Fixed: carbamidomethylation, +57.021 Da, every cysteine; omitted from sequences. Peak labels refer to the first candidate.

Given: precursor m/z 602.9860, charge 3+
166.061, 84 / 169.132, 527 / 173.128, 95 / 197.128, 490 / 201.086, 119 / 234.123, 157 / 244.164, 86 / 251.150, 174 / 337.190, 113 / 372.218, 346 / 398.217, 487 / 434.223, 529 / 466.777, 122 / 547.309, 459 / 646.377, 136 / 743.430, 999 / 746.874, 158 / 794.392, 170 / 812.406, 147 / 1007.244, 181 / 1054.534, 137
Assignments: y4 434.22; y5 +I 547.31; y6 +V 646.38; y7 +P 743.43; y7²⁺ 372.22; b2 +IH 251.15; b3 +F 398.22; b7-H2O 812.41; internal PV-CO 169.13; internal PV 197.13; internal AE 201.09
Best match: IHFMLTSYAPVISAEK
Reliability: 0.90
Other possibilities: none in contention
PTMs: none
Calculated mass: 1805.9386 Da
Precursor mass error: -1.3 ppm
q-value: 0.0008
Measured neutral mass: 1805.936 Da
Stretches of unproven order: I1-H2, M4-A9, S13-K16

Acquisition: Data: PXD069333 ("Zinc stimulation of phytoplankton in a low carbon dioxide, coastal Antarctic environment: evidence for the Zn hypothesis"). The protease used was trypsin. The measurements were made on Orbitrap Fusion.